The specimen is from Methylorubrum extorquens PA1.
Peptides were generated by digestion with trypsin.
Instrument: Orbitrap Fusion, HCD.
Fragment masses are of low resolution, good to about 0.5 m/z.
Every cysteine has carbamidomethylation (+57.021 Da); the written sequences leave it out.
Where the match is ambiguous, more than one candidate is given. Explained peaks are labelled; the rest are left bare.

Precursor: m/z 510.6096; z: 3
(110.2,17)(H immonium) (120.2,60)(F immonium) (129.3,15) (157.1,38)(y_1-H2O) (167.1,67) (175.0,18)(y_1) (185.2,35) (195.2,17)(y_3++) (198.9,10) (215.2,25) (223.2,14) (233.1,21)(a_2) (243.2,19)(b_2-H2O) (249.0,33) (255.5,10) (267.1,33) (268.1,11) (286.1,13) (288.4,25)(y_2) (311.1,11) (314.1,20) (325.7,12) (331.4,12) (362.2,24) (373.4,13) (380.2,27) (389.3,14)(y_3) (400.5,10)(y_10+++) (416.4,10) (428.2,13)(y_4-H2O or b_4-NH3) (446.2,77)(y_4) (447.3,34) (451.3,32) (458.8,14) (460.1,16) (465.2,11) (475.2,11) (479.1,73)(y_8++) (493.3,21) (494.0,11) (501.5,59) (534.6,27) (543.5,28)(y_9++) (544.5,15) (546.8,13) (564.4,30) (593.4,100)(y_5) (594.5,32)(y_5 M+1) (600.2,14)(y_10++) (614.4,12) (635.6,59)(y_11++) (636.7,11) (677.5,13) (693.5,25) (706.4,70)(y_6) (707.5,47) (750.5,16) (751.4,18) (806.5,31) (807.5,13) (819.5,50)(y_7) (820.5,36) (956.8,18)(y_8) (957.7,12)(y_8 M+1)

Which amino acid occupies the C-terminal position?
R, that is, arginine.

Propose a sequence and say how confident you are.
#1 EMAIEHLLFGTIR, 99%

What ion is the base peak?
m/z 593.4 represents y_5, namely the last 5 residues (FGTIR), charge 1+.

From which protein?
Uncharacterized protein (KEC54_07625, A0AAX3WLG7), residues 20 to 32 (not unique: other genes encoding it, 1).

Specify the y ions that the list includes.
y1, y2, y3, y4, y5, y6, y7, y8, y9, y10 and y11.